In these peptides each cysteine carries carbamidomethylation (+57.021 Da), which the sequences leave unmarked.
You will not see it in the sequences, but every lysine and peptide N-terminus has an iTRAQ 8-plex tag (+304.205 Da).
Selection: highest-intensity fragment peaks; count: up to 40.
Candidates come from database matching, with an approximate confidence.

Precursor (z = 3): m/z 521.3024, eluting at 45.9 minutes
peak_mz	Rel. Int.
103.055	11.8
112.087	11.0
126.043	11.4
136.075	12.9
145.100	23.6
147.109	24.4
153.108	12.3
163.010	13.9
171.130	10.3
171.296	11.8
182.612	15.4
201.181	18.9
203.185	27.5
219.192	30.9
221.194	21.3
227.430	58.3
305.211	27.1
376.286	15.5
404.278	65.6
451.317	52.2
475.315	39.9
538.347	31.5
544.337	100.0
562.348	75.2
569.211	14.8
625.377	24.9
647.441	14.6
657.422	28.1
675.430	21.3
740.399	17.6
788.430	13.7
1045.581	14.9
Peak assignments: 451.317 is y1; 538.347 is y2; 625.377 is y3; 740.399 is y4; 404.278 is b1; 475.315 is b2; 562.348 is b3; 675.430 is b4; 544.337 is b3-H2O; 657.422 is b4-H2O; 376.286 is a1; 305.211 is intact tag
Likeliest peptide: VASLFDSSK [0.99]
Calculated monoisotopic mass: 1560.8973 Da | Cleavages seen: 8 of 8 | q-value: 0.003 | Source protein: EPM2A interacting protein 1 (EPM2AIP1, A0A452DST6) | Position in protein: 548-556 | Taxon: Capra hircus

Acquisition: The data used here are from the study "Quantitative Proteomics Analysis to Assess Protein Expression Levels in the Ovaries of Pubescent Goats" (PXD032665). Sample species: Capra hircus. Recorded for this sample: strain: Anhui white goat; material: ovary; itraq mix: prepubertal and pubertal ovaries. Digestion protease: trypsin. MS instrument: Q Exactive HF.